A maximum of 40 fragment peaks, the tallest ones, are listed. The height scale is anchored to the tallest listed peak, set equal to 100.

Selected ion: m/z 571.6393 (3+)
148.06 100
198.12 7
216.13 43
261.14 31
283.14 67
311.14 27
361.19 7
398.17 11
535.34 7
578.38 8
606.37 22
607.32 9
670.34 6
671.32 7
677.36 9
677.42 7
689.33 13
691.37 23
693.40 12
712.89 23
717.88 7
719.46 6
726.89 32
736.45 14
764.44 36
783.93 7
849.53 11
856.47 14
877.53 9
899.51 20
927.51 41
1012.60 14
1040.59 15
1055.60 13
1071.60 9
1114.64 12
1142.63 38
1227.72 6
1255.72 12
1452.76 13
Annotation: 148.06 [y1+] | 198.12 [int SK-H2O] | 216.13 [int SK] | 261.14 [y2+] | 283.14 [a2+] | 311.14 [b2+] | 398.17 [b3+] | 535.34 [int PRLPA] | 606.37 [int PRLPAA] | 607.32 [b10++] | 671.32 [b5-H2O+] | 689.33 [b5+] | 691.37 [b12++] | 717.88 [b13-H2O++] | 726.89 [b13++] | 1452.76 [b13+]
Peptide: FYSKYSAPRLPAALE 99%
Modifications: none; Theoretical neutral mass: 1711.8934 Da; Precursor mass error: +1.6 ppm; Bond coverage: 7 of 14; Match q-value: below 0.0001; Source protein: Next to BRCA1 gene 1 protein (Nbr1, P97432); Precursor neutral mass: 1711.896 Da; Order taken from the database: F1-Y2, K4-Y5, S6-L10, P11-A12

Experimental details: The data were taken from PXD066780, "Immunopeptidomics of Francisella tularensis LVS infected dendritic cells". The study identifies MHC class II peptides from Francisella tularensis presented by mouse bone marrow-derived dendritic cells infected with the LVS strain or its dsbA deletion mutant, with lipopolysaccharide-stimulated uninfected cells as controls. It also compares the proteomes of in vitro cultured LVS and LVS dsbA mutant bacteria by label-free quantitation. Take into account that no protease digestion was applied to these peptides. Instrument used: Q Exactive.